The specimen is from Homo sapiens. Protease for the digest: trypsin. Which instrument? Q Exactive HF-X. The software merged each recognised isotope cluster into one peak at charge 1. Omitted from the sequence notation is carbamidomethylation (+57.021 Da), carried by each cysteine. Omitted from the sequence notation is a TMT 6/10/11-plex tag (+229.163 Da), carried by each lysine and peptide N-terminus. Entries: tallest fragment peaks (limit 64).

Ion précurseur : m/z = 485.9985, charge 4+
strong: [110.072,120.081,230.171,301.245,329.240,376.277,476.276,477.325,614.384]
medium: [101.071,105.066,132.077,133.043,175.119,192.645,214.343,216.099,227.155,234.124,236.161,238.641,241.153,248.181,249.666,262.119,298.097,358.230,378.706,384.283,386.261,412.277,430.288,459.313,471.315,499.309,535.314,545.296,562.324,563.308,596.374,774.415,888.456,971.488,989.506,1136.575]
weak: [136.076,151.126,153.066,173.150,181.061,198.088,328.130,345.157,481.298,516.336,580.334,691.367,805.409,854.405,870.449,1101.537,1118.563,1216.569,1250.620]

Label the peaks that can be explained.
{"y1+": 376.277, "y2+": 477.325, "y3+": 614.384, "y4+": 774.415, "y5+": 888.456, "y6+": 989.506, "y7+": 1136.575, "y8+": 1250.620, "b1+": 329.240, "b2+": 476.276, "b3+": 563.308, "b4+": 691.367, "b5+": 805.409, "y2-H2O+": 459.313, "y3-H2O+": 596.374, "y4-H2O++": 378.706, "y5-H2O+": 870.449, "y6-H2O+": 971.488, "y7-H2O+": 1118.563, "b2-CH4SO+": 412.277, "b3-CH4SO+": 499.309, "b3-H2O+": 545.296, "a1+": 301.245, "a3+": 535.314, "int. SQ-H2O": 198.088, "int. SQ": 216.099, "int. NF-CO": 234.124, "int. NF": 262.119, "int. CH": 298.097, "immonium Q": 101.071, "immonium H": 110.072, "immonium F": 120.081, "immonium C(cam)": 133.043, "tag ion": 230.171}

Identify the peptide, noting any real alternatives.
VM[Oxidation]SQNFTNCHTK (confidence 99%)

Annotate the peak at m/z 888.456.
m/z 888.456: y5+, the last 5 residues (NCHTK), charge 1+.